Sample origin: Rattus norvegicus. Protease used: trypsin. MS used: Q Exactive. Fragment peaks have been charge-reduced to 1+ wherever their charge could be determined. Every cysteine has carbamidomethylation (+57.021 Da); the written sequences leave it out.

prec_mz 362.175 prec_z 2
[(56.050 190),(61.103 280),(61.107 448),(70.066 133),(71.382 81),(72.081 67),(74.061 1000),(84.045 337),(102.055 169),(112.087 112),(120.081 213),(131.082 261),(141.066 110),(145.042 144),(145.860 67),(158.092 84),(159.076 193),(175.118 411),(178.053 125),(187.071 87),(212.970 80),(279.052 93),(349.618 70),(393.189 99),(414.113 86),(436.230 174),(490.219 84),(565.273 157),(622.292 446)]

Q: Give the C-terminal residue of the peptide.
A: That is arginine (R).

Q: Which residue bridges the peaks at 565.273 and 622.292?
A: Measured gap 57.019 versus residue mass 57.021: a match to glycine (G).

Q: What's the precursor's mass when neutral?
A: It comes to 722.335 Da, via (m/z − 1.00728) × 2.

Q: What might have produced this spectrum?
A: TGFEGGR
Conf.: highly likely
Other possibilities: none close

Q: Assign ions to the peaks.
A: a1 74.061; imm E-H2O 84.045; imm E 102.055; imm R-NH3 112.087; imm F 120.081; a2 131.082; b2-H2O 141.066; y1-NH3 158.092; b2 159.076; y1 175.118; int EG 187.071; y5 565.273; y6 622.292

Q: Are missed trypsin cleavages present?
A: The peptide contains none.

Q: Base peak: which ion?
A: For m/z 74.061, the assignment is a1: the first residue (T), charge 1+, minus CO.

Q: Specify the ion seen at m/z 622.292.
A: The peak at m/z 622.292 is the ion y6, which here means the last 6 residues (GFEGGR), charge 1+.